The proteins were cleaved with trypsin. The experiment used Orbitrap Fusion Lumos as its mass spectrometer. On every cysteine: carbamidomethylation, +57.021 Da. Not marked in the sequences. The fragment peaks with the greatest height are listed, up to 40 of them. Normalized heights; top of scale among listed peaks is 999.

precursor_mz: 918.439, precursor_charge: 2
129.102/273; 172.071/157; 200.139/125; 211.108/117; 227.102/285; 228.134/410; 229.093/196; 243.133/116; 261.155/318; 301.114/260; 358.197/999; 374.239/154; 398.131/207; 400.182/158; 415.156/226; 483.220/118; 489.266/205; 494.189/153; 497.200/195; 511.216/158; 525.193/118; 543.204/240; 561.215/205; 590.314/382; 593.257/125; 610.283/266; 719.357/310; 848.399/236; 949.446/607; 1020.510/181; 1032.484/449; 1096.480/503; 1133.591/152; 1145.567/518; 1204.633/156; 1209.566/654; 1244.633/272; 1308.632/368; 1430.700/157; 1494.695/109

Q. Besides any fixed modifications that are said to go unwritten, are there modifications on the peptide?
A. Modified: yes (oxidation on M8).

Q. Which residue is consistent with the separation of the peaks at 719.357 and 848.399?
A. Here the gap is 129.042, a match for glutamate (E) with its residue mass of 129.043.

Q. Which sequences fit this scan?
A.
- INNGEVLM[Oxidation]TEETDLNK - 0.99

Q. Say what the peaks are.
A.
129.10	y1-H2O+
172.07	internal-NG
200.14	a2+
211.11	b2-NH3+
228.13	b2+
229.09	internal-NN
261.16	y2+
301.11	internal-NGE
374.24	y3+
400.18	internal-NGEV
415.16	internal-NNGE
489.27	y4+
511.22	b5-NH3+
590.31	y5+
610.28	b6-NH3+
719.36	y6+
848.40	y7+
949.45	y8+
1032.48	y9-CH4SO+
1096.48	y9+
1145.57	y10-CH4SO+
1209.57	y10+
1244.63	y11-CH4SO+
1308.63	y11+
1430.70	y13-CH4SO+
1494.70	y13+

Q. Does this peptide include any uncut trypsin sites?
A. Zero.